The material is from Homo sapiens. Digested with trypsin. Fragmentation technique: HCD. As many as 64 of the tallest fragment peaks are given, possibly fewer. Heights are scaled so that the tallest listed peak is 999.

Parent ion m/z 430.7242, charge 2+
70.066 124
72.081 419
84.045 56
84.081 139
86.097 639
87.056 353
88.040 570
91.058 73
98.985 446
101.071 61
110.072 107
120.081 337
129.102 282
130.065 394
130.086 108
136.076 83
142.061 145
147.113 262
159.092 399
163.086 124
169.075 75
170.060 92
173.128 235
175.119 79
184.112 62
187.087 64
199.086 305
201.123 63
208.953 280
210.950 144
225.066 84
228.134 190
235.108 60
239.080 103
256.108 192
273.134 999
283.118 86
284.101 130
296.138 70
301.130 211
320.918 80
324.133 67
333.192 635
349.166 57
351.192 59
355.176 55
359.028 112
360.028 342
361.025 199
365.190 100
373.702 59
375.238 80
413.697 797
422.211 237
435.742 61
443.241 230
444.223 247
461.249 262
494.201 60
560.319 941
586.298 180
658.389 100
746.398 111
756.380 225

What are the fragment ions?
y1 147.113, y2 333.192, y3 461.249, y4 560.319, y5 746.398, y5^2+ 373.702, b2 301.130, y1-H2O 129.102, y1-NH3 130.086, y3-H2O 443.241, y3-NH3 444.223, y5-NH3^2+ 365.190, b2-H2O 283.118, b2-NH3 284.101, a1 87.056, a2 273.134, p-NH3^2+ 422.211, imm(V) 72.081, imm(Q-NH3) 84.045, imm(K-NH3) 84.081, imm(Q) 101.071, imm(W) 159.092

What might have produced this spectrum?
NWVQWK
How sure: 0.99
Next best: none close

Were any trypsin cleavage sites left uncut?
None present.